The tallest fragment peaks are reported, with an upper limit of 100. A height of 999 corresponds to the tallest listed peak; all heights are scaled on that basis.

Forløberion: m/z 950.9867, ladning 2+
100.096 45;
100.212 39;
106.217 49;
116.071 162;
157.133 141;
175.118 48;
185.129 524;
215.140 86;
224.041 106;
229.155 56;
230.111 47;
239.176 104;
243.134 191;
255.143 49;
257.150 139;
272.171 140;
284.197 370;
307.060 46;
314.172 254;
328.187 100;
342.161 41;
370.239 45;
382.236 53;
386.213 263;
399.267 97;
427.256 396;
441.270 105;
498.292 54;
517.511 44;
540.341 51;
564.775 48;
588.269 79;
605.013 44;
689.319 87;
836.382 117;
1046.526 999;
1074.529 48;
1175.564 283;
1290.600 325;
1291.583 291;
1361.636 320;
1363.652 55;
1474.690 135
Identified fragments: 175.12: y1 +R, 1474.69: y12, 185.13: b2 +AI, 314.17: b3 +E, 427.26: b4 +L, 498.29: b5 +A, 157.13: a2
Plausible peptides:
1) AIELAAFFAEFEQKMR | 0.90
Mods: none
Error: +1.9 ppm
Share of listed intensity explained: 23%
Bonds covered: 5 of 15
Protein match: Uncharacterized protein (B4122_3730, A0A0D1LBA7)
Residues: 6-21
Precursor neutral mass: 1899.959 Da
Residues the ladder does not order: A1-I2, A6-M15

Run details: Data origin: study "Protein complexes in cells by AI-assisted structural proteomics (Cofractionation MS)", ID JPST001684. Material from Bacillus subtilis subsp. subtilis str. 168 was analysed. Protease for the digest: trypsin. Measurements were performed with Q Exactive as the instrument.